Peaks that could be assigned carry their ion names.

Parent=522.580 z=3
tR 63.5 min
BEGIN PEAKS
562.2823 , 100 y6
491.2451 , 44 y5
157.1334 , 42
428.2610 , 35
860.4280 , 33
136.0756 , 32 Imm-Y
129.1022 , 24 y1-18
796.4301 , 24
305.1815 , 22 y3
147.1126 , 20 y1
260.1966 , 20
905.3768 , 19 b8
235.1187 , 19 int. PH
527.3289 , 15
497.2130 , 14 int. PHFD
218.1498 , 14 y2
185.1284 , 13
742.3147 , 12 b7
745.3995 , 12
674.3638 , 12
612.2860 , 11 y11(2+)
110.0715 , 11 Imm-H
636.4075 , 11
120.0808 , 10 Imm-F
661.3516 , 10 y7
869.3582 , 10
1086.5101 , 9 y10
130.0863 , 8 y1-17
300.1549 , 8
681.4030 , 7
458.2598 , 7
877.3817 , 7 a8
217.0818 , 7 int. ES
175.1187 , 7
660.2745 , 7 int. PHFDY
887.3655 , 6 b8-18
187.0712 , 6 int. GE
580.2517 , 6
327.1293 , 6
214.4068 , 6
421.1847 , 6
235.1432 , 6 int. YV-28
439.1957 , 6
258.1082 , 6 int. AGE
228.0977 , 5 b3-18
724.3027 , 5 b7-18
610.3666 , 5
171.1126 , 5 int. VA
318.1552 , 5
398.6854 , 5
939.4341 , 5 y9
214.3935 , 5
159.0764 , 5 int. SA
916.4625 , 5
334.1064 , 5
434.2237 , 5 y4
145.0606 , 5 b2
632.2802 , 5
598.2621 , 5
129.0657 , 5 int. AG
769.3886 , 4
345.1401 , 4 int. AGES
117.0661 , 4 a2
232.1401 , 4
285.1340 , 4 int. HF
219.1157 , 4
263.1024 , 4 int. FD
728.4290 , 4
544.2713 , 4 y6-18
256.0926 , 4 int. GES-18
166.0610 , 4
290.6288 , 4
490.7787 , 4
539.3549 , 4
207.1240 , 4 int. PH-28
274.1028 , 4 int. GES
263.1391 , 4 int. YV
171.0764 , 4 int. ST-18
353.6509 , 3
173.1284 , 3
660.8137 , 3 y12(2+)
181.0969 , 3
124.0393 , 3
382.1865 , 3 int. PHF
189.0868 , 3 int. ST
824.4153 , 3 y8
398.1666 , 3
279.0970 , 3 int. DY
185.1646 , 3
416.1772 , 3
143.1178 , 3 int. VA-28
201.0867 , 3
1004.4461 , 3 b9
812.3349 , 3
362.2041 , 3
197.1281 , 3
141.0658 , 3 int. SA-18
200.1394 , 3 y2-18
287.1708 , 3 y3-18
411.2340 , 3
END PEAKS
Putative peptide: GSTPHFDYVAGESAK
Posterior probability: 99%
Elemental formula: C69H100N18O24 | Matched intensity: 58% | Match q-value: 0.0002

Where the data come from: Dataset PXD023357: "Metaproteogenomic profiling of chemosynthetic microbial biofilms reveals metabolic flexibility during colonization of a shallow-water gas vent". Sample details: organism: microbial mat metagenome (Epsilon- and Gammaproteobacteria); material: filamentous microbial biofilm; setting: shallow-water marine gas vent, about 3 m depth; extract: total protein, Laemmli buffer and urea, in-gel trypsin digest; method: label-free nanoLC-MS/MS, C18, Q Exactive HF, data-dependent acquisition. Protease for the digest: trypsin.